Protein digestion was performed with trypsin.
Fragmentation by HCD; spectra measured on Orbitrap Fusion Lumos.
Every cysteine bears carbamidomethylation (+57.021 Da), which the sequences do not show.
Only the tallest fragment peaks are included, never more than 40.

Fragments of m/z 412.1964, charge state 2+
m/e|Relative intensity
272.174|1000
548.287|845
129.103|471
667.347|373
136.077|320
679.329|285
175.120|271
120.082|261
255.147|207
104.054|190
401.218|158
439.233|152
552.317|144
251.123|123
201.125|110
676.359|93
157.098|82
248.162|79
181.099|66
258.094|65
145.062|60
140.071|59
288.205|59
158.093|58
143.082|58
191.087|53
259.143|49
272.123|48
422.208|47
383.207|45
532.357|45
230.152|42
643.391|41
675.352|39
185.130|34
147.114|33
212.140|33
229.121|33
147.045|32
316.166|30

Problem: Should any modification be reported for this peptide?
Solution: No, none to report.

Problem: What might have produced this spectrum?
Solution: GSMFEPR (secure, 99%)

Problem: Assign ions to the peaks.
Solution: 175.120 = y1 | 272.174 = y2 | 401.218 = y3 | 548.287 = y4 | 679.329 = y5 | 145.062 = b2 | 158.093 = y1-17 | 255.147 = y2-17 | 383.207 = y3-18 | 258.094 = b3-18 | 104.054 = imm(M) | 120.082 = imm(F)

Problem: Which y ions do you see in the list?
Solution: y1, y2, y3, y4 and y5.

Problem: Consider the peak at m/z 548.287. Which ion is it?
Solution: The peak at m/z 548.287 comes from y4, that is, the last 4 residues (FEPR), charge 1+.

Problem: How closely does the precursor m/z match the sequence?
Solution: Taking 412.1920 as the calculated m/z, the error equals +10.7 ppm.